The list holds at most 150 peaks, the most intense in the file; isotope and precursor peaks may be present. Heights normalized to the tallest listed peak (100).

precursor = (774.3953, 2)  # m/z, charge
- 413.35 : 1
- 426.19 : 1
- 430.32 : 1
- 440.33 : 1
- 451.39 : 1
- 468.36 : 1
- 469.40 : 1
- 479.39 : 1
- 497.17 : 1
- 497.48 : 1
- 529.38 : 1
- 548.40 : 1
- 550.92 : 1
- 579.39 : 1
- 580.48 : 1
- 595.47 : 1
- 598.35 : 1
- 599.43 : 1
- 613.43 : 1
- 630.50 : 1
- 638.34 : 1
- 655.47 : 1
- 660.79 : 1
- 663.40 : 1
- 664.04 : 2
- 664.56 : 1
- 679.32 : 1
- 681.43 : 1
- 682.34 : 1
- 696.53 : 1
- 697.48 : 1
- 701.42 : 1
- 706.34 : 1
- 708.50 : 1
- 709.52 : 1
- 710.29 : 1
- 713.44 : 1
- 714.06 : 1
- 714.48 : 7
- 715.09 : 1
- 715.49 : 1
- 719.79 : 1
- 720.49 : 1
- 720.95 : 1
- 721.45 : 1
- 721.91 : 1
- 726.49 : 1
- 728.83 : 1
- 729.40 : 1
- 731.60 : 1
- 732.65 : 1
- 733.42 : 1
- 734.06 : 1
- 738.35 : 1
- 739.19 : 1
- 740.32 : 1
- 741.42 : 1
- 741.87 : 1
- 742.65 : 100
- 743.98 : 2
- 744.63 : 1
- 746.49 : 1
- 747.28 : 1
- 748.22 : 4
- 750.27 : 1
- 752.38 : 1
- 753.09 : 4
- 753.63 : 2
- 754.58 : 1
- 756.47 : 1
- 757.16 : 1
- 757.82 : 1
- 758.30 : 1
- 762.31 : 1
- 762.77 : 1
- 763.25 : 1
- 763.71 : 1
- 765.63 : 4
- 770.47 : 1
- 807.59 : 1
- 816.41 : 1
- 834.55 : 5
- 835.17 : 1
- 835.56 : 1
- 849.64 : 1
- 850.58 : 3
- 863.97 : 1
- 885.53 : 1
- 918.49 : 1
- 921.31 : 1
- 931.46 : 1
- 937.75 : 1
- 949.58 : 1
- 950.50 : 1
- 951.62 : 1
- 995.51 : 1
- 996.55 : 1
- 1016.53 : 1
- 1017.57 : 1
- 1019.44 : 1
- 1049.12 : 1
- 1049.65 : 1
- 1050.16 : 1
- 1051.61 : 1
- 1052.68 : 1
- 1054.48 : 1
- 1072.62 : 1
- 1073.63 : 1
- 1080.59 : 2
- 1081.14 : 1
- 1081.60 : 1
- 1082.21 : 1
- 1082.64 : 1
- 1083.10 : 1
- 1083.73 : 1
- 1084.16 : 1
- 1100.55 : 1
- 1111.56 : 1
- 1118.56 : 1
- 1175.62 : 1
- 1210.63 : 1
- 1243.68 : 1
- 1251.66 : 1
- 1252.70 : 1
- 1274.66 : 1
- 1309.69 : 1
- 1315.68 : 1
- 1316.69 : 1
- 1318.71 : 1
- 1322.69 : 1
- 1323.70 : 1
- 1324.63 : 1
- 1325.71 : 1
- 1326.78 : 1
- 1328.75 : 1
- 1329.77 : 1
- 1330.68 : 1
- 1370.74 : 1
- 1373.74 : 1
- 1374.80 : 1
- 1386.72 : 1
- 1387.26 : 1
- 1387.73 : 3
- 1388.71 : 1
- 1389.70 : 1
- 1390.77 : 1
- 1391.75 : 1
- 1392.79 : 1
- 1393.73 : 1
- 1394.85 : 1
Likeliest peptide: (+304.21)-YMDGM(+15.99)TVGVVR
ID confidence: weak, 60%
Measured neutral mass: 1546.776 Da
Peak labels:
714.48 b3
753.63 b4-H2O
754.58 b4-H2O iso1
765.63 prec-H2O++
834.55 y8

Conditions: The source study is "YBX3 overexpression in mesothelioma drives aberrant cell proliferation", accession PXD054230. Organism: Homo sapiens. Sample details: material: cultured cells; extract: OOPS interface (RNA-bound proteins); mixed conditions: mesothelioma patient-derived cell lines 7T, 8T, 13T and healthy primary control cells. The digest was prepared with trypsin. MS/MS on Orbitrap Fusion Lumos, fragmentation by CID. Fragments were measured at unit resolution, so match them within 0.5 m/z.